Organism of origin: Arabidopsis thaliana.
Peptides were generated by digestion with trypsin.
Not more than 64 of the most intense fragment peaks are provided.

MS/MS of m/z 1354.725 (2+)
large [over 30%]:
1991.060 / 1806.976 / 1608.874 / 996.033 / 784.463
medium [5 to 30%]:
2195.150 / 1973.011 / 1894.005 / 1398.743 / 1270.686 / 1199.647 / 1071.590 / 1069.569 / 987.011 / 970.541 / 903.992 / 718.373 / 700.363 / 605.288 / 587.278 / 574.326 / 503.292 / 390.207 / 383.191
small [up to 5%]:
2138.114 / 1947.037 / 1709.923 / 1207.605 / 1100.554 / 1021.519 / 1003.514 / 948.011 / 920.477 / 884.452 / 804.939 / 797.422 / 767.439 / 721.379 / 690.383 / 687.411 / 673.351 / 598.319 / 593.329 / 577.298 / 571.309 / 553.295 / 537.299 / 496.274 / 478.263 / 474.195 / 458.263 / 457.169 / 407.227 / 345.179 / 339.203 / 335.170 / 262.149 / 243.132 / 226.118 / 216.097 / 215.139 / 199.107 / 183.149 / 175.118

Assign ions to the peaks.
y1 at 175.118, y2 at 262.149, y3 at 390.207, y4 at 503.292, y5 at 574.326, y6 at 687.411, y7 at 784.463, y8 at 970.541, y9 at 1071.590, y10 at 1199.647, y11 at 1270.686, y12 at 1398.743, y14 at 1608.874, y14²⁺ at 804.939, y15 at 1709.923, y16 at 1806.976, y16²⁺ at 903.992, y17 at 1894.005, y18 at 1991.060, y18²⁺ at 996.033, y19 at 2138.114, y19²⁺ at 1069.569, y20 at 2195.150, b2 at 243.132, b6 at 571.309, b7 at 718.373, b11 at 1100.554, y7-NH3 at 767.439, b5-H2O at 496.274, b6-H2O at 553.295, b7-H2O at 700.363, b8-H2O at 797.422, b9-H2O at 884.452, a2 at 215.139, a7 at 690.383, internal PT at 199.107, internal QS at 216.097, internal PIQ at 339.203, internal PSPT at 383.191, internal PTPIQ at 537.299, internal PSPTPI at 593.329

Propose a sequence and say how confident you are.
ELLSAGFPSPTPIQAQTWPIALQSR
Probability correct: 99%

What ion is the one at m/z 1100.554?
The ion b11 accounts for m/z 1100.554: the first 11 residues (ELLSAGFPSPT), charge 1+.

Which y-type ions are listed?
y1, y2, y3, y4, y5, y6, y7, y8, y9, y10, y11, y12, y14, y15, y16, y17, y18, y19 and y20.